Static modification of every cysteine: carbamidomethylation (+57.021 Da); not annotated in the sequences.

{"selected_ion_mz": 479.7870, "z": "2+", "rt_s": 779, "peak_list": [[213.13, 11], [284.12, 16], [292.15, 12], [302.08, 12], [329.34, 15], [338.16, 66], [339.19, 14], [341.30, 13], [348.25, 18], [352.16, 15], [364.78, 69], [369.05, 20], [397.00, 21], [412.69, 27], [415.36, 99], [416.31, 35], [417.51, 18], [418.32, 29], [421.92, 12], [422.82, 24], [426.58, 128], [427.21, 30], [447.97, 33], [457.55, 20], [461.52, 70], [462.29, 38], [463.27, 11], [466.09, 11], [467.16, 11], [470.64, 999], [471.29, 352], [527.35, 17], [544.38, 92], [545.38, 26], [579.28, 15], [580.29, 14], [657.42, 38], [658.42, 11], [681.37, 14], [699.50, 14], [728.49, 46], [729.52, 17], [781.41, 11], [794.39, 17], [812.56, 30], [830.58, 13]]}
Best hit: ETAIQRLK
Probability correct: 0.99
Modified residues: none; Formula: C41H75N13O13; Error: -1.3 ppm; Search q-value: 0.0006; From protein: Glutamate--tRNA ligase (gltX, P22250); Species: Bacillus subtilis; Neutral mass: 957.559 Da; Order taken from the database: E1-T2, R6-K8
Annotated peaks:
m/z 416.31: y3
m/z 544.38: y4
m/z 657.42: y5
m/z 728.49: y6
m/z 364.78: y6^2
m/z 415.36: y7^2 or b4
m/z 470.64: p-18^2
m/z 545.38: y4 iso1
m/z 658.42: y5 iso1
m/z 729.52: y6 iso1

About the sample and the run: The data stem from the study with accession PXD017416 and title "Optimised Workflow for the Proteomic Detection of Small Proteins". Sample species: Bacillus subtilis subsp. subtilis str. 168. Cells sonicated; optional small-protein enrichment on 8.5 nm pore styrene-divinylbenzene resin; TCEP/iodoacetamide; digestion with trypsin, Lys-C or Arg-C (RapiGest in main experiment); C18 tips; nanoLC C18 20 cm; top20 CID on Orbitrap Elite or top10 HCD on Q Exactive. Sample conditions: strain: 168 trp+; material: cells (intracellular proteins); extract: Lys-C digest; method: LTQ Orbitrap Elite, CID. The protease used was trypsin. Fragmentation type: CID. Low-resolution MS/MS; allow 0.5 m/z on fragment masses.